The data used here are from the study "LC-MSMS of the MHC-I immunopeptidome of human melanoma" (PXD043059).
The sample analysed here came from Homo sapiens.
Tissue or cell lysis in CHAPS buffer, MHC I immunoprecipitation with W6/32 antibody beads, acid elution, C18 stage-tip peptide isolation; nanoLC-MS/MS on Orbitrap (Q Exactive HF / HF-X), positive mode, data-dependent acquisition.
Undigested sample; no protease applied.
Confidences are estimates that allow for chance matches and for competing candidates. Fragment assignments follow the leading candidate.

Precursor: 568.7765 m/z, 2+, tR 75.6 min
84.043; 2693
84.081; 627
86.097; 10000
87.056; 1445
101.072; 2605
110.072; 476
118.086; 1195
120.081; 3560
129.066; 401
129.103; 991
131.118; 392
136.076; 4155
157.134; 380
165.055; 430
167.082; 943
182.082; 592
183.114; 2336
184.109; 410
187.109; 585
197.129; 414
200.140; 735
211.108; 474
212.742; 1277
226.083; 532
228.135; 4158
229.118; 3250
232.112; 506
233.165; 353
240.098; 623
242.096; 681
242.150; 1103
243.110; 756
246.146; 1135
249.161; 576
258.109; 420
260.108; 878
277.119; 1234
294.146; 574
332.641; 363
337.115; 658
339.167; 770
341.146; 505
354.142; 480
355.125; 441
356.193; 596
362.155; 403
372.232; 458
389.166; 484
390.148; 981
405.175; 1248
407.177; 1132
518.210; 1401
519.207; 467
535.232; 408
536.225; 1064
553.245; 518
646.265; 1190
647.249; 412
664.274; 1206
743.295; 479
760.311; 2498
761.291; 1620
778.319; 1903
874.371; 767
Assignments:
- 86.097: immonium L/I
- 87.056: immonium N
- 101.072: a1
- 118.086: y1
- 120.081: immonium F
- 228.135: y2-H2O
- 229.118: y2-NH3
- 232.112: a2
- 240.098: int EQ-H2O
- 242.096: b2-H2O
- 242.150: int LQ
- 243.110: int QN
- 246.146: y2
- 258.109: int EQ
- 260.108: b2
- 277.119: int FE
- 356.193: int QNL
- 389.166: b3-H2O
- 390.148: b3-NH3
- 405.175: int FEQ
- 407.177: b3
- 518.210: b4-H2O
- 536.225: b4
- 646.265: b5-H2O
- 647.249: b5-NH3
- 664.274: b5
- 760.311: b6-H2O
- 761.291: b6-NH3
- 778.319: b6
- 874.371: b7-NH3
Best hit: QMFEQNLQV (firm, 99%)
Modifications: none; Elemental formula: C49H77N13O16S; Matched intensity: 66%; Bond coverage: 7 of 8; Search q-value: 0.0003; Source protein: Exocyst complex component 3 (EXOC3, O60645); Order taken from the database: Q1-M2